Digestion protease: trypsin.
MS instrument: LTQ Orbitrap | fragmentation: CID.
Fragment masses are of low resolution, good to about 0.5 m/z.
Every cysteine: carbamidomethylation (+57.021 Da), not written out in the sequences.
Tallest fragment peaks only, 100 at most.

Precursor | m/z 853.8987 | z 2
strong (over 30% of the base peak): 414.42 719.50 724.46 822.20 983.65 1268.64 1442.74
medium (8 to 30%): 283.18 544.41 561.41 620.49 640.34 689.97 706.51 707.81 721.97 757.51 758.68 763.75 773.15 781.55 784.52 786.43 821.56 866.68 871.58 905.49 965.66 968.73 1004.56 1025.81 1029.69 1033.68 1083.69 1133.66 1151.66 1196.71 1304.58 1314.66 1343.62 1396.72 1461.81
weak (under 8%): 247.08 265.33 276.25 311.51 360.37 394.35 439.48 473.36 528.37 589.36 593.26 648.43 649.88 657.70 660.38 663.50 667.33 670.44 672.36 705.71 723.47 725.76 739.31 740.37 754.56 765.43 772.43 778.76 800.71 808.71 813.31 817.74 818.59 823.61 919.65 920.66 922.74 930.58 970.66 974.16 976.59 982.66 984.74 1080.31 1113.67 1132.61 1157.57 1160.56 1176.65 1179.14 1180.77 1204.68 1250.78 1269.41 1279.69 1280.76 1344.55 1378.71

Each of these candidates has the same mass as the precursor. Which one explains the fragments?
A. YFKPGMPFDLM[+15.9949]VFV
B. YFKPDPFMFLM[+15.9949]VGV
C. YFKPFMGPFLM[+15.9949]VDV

Which one? A, YFKPGMPFDLM[+15.9949]VFV.

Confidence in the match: 0.99
What each peak is: b6 (724.46), y11 (1268.64), y8 (983.65), b12 (1442.74), b11 (1343.62), b9 (1083.69), b7 (821.56), b12 2+ (721.97), y12 (1396.72), b6-H2O (706.51), b8 (968.73), b10 (1196.71), y8-H2O (965.66), a2 (283.18), y12-H2O 2+ (689.97), y6 (739.31), b3 (439.48), y8 13C (984.74), y2 (265.33), b11 13C (1344.55), y11-H2O (1250.78), y12-H2O (1378.71)